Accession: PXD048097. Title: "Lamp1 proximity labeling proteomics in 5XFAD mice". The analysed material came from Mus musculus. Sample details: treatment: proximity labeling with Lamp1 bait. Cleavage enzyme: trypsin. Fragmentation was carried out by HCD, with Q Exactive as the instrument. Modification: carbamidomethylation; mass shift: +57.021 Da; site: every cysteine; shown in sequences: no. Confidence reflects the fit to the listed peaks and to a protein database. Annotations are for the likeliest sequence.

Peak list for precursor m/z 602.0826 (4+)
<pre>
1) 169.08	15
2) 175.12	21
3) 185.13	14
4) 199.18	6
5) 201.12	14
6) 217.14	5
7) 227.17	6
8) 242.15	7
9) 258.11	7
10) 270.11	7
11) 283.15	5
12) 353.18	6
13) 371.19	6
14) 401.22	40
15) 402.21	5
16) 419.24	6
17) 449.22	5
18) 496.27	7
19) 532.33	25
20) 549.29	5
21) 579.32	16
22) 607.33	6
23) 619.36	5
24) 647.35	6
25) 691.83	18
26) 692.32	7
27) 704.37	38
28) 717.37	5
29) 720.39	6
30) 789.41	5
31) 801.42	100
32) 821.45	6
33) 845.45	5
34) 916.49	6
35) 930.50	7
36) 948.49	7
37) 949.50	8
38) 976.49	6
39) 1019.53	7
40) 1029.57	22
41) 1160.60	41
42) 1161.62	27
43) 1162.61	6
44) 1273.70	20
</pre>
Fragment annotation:
- y7, 801.42
- b11, 1160.60
- y7(2+), 401.22
- y6, 704.37
- y4, 532.33
- b10, 1029.57
- y1, 175.12
- b12, 1273.70
- b2, 185.13
- y8 isotope, 949.50
- y9, 1019.53
- y8, 948.49
- b9, 930.50
- int(PGDIL), 496.27
- int(PGD), 270.11
- int(LI), 227.17
- int(LI-CO), 199.18
- y5, 647.35
- y3, 419.24
- y15(2+), 845.45
- b6, 619.36
- y3-NH3, 402.21
- int(HPDV), 449.22
Peptide candidates: {"LASPIHPDVVMLIAFPGDILMR": 0.99}
Monoisotopic mass: 2404.3011 Da | Bond coverage: 15 of 21 | Protein: Excitatory amino acid transporter 2 (Slc1a2, P43006) | Location: 66-87 | Stretches of unproven order: L1-A2, S3-H6, D8-V9, L20-M21